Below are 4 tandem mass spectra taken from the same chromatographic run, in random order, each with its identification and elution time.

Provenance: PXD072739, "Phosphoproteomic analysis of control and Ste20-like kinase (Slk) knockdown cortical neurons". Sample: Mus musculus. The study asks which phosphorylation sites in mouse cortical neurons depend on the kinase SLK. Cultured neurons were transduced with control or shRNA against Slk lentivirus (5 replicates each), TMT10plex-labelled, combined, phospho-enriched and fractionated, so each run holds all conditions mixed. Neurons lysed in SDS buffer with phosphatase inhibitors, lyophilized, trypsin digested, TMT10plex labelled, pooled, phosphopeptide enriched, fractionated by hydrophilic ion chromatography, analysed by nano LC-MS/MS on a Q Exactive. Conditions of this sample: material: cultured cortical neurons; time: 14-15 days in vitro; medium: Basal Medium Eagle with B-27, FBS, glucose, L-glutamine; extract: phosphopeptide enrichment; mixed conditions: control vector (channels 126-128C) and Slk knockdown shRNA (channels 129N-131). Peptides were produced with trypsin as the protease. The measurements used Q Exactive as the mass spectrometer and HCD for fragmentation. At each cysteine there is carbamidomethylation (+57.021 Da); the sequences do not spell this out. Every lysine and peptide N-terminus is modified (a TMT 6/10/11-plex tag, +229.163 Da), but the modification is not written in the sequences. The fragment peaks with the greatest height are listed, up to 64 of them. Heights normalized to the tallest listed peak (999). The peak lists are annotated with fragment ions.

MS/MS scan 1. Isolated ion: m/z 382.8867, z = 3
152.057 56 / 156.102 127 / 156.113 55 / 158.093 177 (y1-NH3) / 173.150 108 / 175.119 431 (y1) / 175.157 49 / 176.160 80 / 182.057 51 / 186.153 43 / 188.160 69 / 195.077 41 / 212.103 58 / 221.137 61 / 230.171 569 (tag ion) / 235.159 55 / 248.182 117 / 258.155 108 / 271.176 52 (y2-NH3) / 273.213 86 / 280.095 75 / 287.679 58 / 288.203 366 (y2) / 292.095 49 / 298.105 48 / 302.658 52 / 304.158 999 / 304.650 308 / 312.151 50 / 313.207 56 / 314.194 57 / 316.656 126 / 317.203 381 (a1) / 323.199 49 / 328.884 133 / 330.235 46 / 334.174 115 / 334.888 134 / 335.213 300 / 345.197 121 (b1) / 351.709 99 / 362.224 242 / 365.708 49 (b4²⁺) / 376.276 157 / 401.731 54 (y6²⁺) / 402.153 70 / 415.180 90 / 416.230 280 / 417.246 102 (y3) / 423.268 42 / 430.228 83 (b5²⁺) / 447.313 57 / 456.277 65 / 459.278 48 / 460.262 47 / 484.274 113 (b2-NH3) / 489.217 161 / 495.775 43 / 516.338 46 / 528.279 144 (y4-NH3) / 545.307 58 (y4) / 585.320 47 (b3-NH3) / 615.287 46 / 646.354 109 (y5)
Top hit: DRTQELR
Match confidence: 99%
Other possibilities: nothing close
Elution time: 45.5 minutes

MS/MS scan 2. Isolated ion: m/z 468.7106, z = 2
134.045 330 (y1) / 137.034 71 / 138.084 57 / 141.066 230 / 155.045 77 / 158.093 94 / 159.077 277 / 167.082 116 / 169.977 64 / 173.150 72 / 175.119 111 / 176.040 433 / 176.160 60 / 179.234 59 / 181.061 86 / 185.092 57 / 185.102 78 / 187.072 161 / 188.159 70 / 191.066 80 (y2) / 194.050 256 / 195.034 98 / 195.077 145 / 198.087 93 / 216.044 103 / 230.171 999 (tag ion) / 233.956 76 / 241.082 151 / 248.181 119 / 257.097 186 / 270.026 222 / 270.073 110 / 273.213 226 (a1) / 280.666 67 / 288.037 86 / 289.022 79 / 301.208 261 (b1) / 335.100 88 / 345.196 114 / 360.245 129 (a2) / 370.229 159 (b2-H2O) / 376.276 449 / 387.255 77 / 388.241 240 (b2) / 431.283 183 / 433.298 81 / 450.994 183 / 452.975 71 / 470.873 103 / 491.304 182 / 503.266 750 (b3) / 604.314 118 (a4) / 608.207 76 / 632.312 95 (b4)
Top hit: ASDENGD
Match confidence: 98%
Other possibilities: nothing close
Elution time: 40.6 minutes

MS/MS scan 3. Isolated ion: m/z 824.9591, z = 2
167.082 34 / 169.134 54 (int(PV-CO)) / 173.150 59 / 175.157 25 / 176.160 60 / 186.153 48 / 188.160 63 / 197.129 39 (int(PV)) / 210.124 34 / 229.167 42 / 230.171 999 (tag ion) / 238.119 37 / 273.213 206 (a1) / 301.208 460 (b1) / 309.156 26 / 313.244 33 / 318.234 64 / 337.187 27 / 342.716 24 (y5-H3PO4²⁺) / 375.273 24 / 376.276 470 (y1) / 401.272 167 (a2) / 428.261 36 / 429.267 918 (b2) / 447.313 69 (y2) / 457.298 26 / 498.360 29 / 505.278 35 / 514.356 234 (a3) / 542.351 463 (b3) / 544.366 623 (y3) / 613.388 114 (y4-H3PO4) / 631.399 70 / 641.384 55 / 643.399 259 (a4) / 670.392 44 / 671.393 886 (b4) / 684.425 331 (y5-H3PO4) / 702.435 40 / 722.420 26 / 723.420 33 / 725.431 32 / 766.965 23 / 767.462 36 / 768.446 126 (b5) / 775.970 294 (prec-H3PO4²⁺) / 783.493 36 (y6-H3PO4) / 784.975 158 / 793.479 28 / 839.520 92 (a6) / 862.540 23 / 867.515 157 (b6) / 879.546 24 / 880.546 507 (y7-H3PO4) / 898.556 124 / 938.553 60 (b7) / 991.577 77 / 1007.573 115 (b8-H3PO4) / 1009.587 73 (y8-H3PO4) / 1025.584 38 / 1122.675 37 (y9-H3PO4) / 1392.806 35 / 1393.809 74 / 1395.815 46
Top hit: AQLEPVAS(+79.97)PAK
Match confidence: 99%
Other possibilities: nothing close
Elution time: 88.6 minutes

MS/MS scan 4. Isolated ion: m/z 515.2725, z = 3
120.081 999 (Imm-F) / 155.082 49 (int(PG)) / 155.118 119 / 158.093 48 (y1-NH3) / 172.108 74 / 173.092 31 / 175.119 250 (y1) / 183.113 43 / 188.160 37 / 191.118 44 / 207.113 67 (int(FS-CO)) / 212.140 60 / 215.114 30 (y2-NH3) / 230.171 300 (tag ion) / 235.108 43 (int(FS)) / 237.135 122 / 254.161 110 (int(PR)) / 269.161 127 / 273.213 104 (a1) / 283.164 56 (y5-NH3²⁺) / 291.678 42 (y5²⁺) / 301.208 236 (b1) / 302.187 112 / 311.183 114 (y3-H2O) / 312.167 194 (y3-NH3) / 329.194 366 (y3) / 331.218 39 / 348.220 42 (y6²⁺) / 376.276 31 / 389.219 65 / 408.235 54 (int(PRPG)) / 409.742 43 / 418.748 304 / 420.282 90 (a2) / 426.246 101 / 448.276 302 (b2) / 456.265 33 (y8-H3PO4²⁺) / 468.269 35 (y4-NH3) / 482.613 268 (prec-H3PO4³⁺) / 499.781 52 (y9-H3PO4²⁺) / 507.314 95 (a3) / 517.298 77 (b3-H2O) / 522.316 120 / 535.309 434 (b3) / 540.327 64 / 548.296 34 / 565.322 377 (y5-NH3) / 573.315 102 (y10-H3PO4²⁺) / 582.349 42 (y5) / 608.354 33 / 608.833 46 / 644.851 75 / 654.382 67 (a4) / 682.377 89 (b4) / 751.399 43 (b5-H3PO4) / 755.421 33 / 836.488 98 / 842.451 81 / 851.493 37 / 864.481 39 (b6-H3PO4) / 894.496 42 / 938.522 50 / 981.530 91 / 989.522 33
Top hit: AFSFS(+79.97)LPRPGR
Match confidence: 99%
Other possibilities: nothing close
Elution time: 108.3 minutes